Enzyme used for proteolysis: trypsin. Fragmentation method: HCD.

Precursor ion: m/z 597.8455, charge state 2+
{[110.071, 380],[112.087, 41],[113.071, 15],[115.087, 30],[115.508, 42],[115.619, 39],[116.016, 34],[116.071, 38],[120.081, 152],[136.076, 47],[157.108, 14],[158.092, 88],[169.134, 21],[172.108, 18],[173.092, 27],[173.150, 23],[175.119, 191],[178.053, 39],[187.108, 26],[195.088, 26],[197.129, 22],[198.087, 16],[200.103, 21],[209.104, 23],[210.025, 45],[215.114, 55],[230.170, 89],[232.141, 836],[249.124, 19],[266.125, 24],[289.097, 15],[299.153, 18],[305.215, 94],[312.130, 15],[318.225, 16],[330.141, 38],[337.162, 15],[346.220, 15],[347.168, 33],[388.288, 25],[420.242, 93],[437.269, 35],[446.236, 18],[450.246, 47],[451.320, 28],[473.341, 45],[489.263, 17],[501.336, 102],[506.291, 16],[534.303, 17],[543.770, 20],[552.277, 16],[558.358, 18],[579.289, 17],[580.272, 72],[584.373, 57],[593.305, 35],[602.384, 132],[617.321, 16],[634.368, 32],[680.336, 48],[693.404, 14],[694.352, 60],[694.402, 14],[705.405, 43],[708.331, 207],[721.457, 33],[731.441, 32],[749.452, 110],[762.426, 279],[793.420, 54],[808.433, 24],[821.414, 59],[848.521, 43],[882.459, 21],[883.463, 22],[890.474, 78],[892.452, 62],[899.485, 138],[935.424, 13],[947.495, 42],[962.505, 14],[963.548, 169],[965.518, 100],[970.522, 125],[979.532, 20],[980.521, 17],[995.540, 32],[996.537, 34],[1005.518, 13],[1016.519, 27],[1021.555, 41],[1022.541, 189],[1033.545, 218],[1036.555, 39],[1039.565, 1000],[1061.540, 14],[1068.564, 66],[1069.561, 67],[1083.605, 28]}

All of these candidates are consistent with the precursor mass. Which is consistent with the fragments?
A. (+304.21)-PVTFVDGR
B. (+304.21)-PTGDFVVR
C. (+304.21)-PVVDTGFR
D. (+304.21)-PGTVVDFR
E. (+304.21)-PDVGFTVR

A

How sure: confident, 99%
Fragment ions:
immonium R-NH3: 112.087
immonium F: 120.081
y1-H2O: 157.108
y1-NH3: 158.092
y1: 175.119
y2-NH3: 215.114
y2: 232.141
intact tag: 305.215
y3-NH3: 330.141
y3: 347.168
y4: 446.236
a2: 473.341
b2: 501.336
b3-H2O: 584.373
y5: 593.305
b3: 602.384
y6: 694.352
a4: 721.457
b4-H2O: 731.441
b4: 749.452
y7: 793.420
b5: 848.521
b6: 963.548